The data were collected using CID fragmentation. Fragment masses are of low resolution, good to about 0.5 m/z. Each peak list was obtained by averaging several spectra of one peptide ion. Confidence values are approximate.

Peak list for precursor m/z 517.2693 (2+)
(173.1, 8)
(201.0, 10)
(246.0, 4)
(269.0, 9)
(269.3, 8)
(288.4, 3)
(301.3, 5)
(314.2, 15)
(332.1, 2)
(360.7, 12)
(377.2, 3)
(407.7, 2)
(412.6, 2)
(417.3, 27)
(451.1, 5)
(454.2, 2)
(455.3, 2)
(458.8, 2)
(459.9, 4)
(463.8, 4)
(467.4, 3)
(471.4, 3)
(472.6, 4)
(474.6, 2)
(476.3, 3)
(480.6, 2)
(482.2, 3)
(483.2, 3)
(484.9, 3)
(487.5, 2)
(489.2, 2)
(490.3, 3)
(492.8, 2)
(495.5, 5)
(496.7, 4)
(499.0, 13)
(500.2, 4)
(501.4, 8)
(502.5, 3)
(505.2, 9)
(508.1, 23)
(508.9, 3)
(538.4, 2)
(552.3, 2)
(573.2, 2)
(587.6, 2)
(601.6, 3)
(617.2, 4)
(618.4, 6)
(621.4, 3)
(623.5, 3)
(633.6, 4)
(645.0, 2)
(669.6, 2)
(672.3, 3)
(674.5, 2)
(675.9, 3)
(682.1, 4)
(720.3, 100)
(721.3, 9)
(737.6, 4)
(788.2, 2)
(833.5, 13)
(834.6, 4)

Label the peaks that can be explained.
y2 +AR 246.0, y6 720.3, y6^2 360.7, y7 +L 833.5, y7^2 417.3, b2 +SL 201.0, b3 +L 314.2, b7 788.2, a2 173.1, y6+i 721.3, y7+i 834.6

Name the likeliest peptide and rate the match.
SLLPDFDAR - near certain, 99%

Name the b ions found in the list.
b2, b3 and b7.

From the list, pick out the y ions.
y2, y6 and y7.

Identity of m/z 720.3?
The signal at m/z 720.3 is annotated y6: the last 6 residues (PDFDAR), charge 1+.

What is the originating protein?
Cell polarity protein mor2 (mor2, Q9HDV6), residues 1598 to 1606.